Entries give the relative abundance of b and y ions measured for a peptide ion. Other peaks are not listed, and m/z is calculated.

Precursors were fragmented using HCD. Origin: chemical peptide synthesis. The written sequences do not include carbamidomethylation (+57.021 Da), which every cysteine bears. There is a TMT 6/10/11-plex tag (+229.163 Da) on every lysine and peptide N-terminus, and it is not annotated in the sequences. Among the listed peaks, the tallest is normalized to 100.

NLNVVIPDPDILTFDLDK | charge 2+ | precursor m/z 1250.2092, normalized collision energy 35
[769.477,100.00] b5; [882.561,81.98] b6; [670.409,58.98] b4; [1405.778,58.98] y10; [1617.857,56.98] y12;
[376.276,40.99] y1; [571.340,40.99] b3; [604.387,26.00] y3; [1094.641,24.00] b8; [344.213,16.00] b1;
[457.297,15.00] b2; [967.530,14.00] y6; [1193.698,13.00] y8; [719.414,10.00] y4; [866.482,10.00] y5;
[1730.941,10.00] y13; [491.303,9.00] y2; [1080.614,9.00] y7; [1830.010,6.00] y14; [1306.720,3.00] b10;
[1520.805,3.00] y11; [1929.078,2.00] y15; [1308.725,1.00] y9; [1419.804,1.00] b11; [1532.889,1.00] b12;
[1896.032,1.00] b15

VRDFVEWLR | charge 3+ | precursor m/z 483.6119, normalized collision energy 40
[175.119,100.00] y1; [488.277,98.00] b6++; [300.687,74.02] b3++; [603.325,64.99] y4; [702.393,26.00] y5;
[581.316,22.00] b7++; [243.174,21.00] b2++; [423.755,18.01] b5++; [849.462,18.01] y6; [975.546,18.01] b6;
[288.203,16.00] y2; [374.221,15.00] b4++; [329.239,13.00] b1; [637.858,10.00] b8++; [964.489,7.00] y7;
[560.799,3.00] y8++; [600.367,3.00] b3; [485.340,2.00] b2; [747.435,2.00] b4; [846.503,2.00] b5;
[1161.625,1.00] b7

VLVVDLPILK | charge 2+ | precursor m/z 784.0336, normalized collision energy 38
[329.239,100.00] b1; [699.497,100.00] y4; [755.486,98.39] b5; [442.323,96.83] b2; [541.391,76.17] b3;
[376.276,69.82] y1; [489.360,44.43] y2; [812.581,44.43] y5; [868.570,33.33] b6; [640.460,26.98] b4;
[927.608,19.04] y6; [1026.676,19.04] y7; [1125.745,11.11] y8; [1238.828,11.11] y9; [1078.707,6.35] b8;
[602.444,4.76] y3; [965.623,3.17] b7; [1191.791,3.17] b9

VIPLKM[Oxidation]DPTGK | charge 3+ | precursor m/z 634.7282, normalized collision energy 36
[631.398,100.00] y4; [329.239,52.44] b1; [442.323,43.90] b2; [636.393,32.93] b7++; [433.297,13.42] y2;
[505.362,12.19] b5++; [730.931,9.75] y9++; [376.276,4.88] y1; [534.345,4.88] y3; [746.425,3.66] y5;
[787.473,3.66] y10++; [316.202,2.44] y4++; [652.460,2.44] b4; [578.880,1.22] b6++

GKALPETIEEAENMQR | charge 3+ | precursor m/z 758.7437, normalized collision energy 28
[414.789,100.00] b4++; [527.837,34.01] b6++; [699.424,33.01] b9++; [578.361,32.01] b7++; [763.945,31.01] b10++;
[634.903,26.00] b8++; [748.341,18.01] y6; [1006.426,15.00] y8; [358.247,14.00] b3++; [877.383,14.00] y7;
[175.119,13.00] y1; [1446.653,13.00] y12; [548.261,12.00] y4; [799.464,12.00] b11++; [863.985,12.00] b12++;
[723.830,11.00] y12++; [828.571,11.00] b4; [677.304,7.00] y5; [921.006,6.00] b13++; [1220.558,6.00] y10;
[1050.556,5.00] b15++; [1119.510,5.00] y9; [322.728,3.00] b2++; [463.315,3.00] b5++; [715.487,3.00] b3;
[303.178,2.00] y2; [434.218,2.00] y3; [986.527,2.00] b14++; [644.450,1.00] b2

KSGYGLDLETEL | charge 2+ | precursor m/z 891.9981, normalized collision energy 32
[590.342,100.00] b7++; [711.406,77.98] b9++; [826.451,33.01] b11++; [761.930,31.01] b10++; [646.884,28.00] b8++;
[1179.677,8.00] b7; [532.829,7.00] b6++; [587.428,5.00] b1; [362.192,3.00] y3; [894.545,3.00] b4;
[1064.651,3.00] b6; [1292.761,3.00] b8; [1421.804,3.00] b9; [261.145,2.00] y2; [674.460,2.00] b2;
[951.566,2.00] b5; [731.482,1.00] b3

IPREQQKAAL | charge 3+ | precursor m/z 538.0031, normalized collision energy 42
[343.254,100.00] b1; [635.377,45.00] y9++; [298.708,12.00] b3++; [631.434,12.00] y4; [132.102,11.00] y1;
[203.139,10.00] y2; [363.229,6.00] b4++; [491.288,6.00] b6++; [759.493,6.00] y5; [427.258,5.00] b5++;
[981.568,5.00] b6; [725.451,4.00] b4; [887.551,4.00] y6; [1016.594,4.00] y7; [440.307,3.00] b2;
[853.509,2.00] b5; [705.435,1.00] b8++; [1269.748,1.00] y9

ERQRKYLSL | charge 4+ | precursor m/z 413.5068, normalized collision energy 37
[132.102,100.00] y1; [219.134,71.88] y2; [440.603,53.12] b6+++; [478.298,53.12] b7+++; [258.161,40.62] b2++;
[359.213,34.38] b1; [431.605,31.25] y8+++; [507.309,28.12] b8+++; [386.249,21.88] b5+++; [643.372,21.88] b3;
[267.163,18.75] b4+++; [568.853,18.75] y7++; [322.190,9.38] b3++; [400.240,9.38] b4++; [504.824,6.25] y6++;
[515.314,6.25] b2; [660.401,6.25] b6++